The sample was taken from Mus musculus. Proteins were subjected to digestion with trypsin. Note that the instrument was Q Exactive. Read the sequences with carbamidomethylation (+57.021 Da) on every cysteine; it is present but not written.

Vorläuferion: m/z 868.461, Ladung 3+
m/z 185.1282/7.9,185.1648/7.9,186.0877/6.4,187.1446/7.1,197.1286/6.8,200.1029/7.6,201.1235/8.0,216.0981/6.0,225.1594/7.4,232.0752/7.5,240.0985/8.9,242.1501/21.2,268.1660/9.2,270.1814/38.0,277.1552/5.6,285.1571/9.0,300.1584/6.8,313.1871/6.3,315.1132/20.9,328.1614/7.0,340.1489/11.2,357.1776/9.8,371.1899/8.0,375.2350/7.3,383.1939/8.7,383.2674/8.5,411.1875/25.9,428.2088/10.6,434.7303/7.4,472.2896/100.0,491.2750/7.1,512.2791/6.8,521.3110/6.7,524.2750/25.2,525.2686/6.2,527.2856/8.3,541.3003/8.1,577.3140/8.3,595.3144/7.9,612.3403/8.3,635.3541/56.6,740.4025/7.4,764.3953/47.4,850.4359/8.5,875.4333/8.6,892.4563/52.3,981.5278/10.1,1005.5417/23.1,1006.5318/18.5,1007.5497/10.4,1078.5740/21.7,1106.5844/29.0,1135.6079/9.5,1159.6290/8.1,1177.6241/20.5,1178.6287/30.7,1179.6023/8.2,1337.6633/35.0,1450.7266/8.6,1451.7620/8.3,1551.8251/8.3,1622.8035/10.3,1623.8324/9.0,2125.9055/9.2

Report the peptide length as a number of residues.
The peptide is 23 residues long.

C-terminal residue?
Arginine [R].

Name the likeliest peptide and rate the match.
QLDALAQQIATLCATLQEYPSIR
ID confidence: 0.99
Other possibilities: none

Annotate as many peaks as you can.
185.1282	int AL
200.1029	int AQ
201.1235	int SI
232.0752	int CA
242.1501	b2
300.1584	int LDA
313.1871	int LAQ
328.1614	int AQQ
340.1489	b3-17
357.1776	b3
375.2350	y3
411.1875	b4-17
428.2088	b4
472.2896	y4
524.2750	b5-17
541.3003	b5
595.3144	b6-17
612.3403	b6
635.3541	y5
740.4025	b7
764.3953	y6
850.4359	b8-18
875.4333	y7-17
892.4563	y7
981.5278	b9
1005.5417	y8
1106.5844	y9
1135.6079	b11-18
1159.6290	y10-18
1177.6241	y10
1337.6633	y11
1450.7266	y12
1622.8035	y14

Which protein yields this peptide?
Syntaxin-binding protein 2 (Stxbp2, Q64324), residues 168 to 190.

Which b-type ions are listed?
b2, b3, b4, b5, b6, b7 and b9.